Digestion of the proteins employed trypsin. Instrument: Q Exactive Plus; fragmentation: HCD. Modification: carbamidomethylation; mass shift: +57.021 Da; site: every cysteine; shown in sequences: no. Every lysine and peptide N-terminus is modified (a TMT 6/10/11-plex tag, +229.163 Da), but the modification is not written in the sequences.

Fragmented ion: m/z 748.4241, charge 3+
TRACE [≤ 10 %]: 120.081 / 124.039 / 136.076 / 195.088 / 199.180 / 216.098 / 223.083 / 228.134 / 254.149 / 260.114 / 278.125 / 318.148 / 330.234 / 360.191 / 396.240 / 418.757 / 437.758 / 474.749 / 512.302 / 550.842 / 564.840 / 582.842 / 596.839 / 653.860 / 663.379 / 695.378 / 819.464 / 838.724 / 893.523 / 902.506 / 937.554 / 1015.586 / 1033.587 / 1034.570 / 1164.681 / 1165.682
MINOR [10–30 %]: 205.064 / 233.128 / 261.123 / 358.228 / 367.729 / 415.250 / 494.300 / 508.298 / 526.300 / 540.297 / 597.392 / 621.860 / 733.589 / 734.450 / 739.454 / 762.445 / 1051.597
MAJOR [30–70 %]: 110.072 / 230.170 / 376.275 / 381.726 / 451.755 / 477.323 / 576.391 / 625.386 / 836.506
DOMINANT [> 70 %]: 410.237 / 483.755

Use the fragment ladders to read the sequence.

The precursor sits at m/z 748.4241 with charge 3+, so the neutral mass is 2242.250 Da.

Series: y; read from: C-terminus; start: water plus a proton (19.018):
y1 376.275: +357.257 = K(+229.16)
y2 477.323: +101.048 = T
y3 576.391: +99.068 = V
y4 739.454: +163.063 = Y
y5 836.506: +97.052 = P
y6 937.554: +101.048 = T
y7 1051.597: +114.043 = N
y8 1164.681: +113.084 = L/I
Between the last y ion and the whole peptide (MH+): 1078.58 = an open gap

b ladder from the N-terminus, baseline proton = 1.007:
b1 358.228: +357.221 = Q with the terminal +229.16
b2 415.250: +57.022 = G
b3 512.302: +97.052 = P
b4 625.386: +113.084 = L/I
b5 762.445: +137.059 = H
b6 819.464: +57.019 = G

Across the two ladders, b 819.464 to the complement of y 1164.681: 260.12 = maybe L/I + M(+15.99), or P + Y; order not shown

These singly charged ions give only part of the sequence: QGPLHG[260.12 Da]LNTPYVTK. L is written for L/I.

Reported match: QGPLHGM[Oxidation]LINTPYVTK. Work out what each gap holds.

260.12 = M[Oxidation]L (calculated 260.119)
The peptide's calculated mass is 2242.255 Da.

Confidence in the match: 0.99
Explained peaks: 483.76 is b(7)(2+) | 410.24 is b(6)(2+) | 836.51 is y(5) | 477.32 is y(2) | 625.39 is b(4) | 381.73 is b(5)(2+) | 110.07 is imm H | 576.39 is y(3) | 230.17 is cleaved tag | 376.28 is y(1) | 540.30 is b(8)(2+) | 526.30 is y(7)(2+) | 597.39 is a(4) | 261.12 is PY internal | 233.13 is PY-28 internal | 1051.60 is y(7) | 762.45 is b(5) | 739.45 is y(4) | 358.23 is b(1) | 734.45 is a(5) | 415.25 is b(2) | 205.06 is GM[Oxidation] internal | 653.86 is b(10)(2+) | 937.55 is y(6) | 582.84 is y(8)(2+) | 418.76 is y(5)(2+) | 596.84 is b(9)(2+) | 819.46 is b(6) | 318.15 is GM[Oxidation]L internal | 195.09 is HG internal | 136.08 is imm Y | 330.23 is a(1) | 1034.57 is y(7)-17 | 216.10 is NT internal | 360.19 is PYV internal | 512.30 is b(3) | 474.75 is b(7)-18(2+) | 902.51 is b(7)-64 | 1165.68 is y(8) isotope | 1164.68 is y(8) | 1015.59 is b(8)-64 | 1033.59 is y(7)-18 | 228.13 is IN internal | 695.38 is b(11)-18(2+)